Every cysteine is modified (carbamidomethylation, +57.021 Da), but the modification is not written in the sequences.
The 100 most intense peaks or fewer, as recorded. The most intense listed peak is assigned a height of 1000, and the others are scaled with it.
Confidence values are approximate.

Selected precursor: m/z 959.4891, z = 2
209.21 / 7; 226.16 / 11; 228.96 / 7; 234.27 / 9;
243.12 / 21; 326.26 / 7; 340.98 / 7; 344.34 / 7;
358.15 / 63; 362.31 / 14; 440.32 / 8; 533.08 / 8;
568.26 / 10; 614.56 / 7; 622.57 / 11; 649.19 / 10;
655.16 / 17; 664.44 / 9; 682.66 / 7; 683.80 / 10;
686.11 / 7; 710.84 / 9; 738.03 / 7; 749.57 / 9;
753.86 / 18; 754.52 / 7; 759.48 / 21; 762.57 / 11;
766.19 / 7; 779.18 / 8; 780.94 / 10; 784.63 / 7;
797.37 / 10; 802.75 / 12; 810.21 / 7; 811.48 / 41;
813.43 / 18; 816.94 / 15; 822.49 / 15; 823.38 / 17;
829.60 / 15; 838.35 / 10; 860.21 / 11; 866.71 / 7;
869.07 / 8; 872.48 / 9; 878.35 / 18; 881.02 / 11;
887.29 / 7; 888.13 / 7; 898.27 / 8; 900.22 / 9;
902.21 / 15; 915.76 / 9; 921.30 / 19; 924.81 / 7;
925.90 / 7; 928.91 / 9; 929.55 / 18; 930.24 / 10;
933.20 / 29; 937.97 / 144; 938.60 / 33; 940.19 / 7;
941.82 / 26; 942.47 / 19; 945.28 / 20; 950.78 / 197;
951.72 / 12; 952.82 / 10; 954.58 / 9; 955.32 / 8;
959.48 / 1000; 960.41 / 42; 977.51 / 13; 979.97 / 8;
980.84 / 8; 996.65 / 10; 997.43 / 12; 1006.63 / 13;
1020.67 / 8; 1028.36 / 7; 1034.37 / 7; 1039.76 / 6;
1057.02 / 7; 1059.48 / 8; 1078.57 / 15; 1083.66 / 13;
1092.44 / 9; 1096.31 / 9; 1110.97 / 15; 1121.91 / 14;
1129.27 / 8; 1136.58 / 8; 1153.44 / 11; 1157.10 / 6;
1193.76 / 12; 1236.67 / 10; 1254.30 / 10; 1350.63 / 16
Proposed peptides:
- NKDPLNDTVVSAMK(+43.01)QSK [0.90]
PTMs: carbamylation on K14
Elemental formula: C79H136N24O29S
Calculated monoisotopic mass: 1916.9626 Da
Intensity explained: 16%
Cleavages seen: 8 of 16
Stretches of unproven order: N1-K2, P4-L5, N6-D7, T8-V9, S11-K14, S16-K17
Annotated peaks:
p-H2O++	950.78
b3	358.15
b2	243.12
y8	921.30
y12	1350.63
b10-H2O	1078.57
y7	822.49
y3	362.31
b9	997.43
b2-NH3	226.16
b7	797.37
b5	568.26
y2	234.27

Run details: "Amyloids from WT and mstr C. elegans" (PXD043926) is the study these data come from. Sample origin: Caenorhabditis elegans. Sample conditions: strain: N2; genotype: wild type; material: whole worms; time: young adult; extract: amyloid enrichment (water-recovered, NaCl-precipitated insoluble fraction). The peptides come from proteins digested with trypsin. Setup: Orbitrap Fusion Lumos, HCD. Low-resolution MS/MS; allow 0.5 m/z on fragment masses.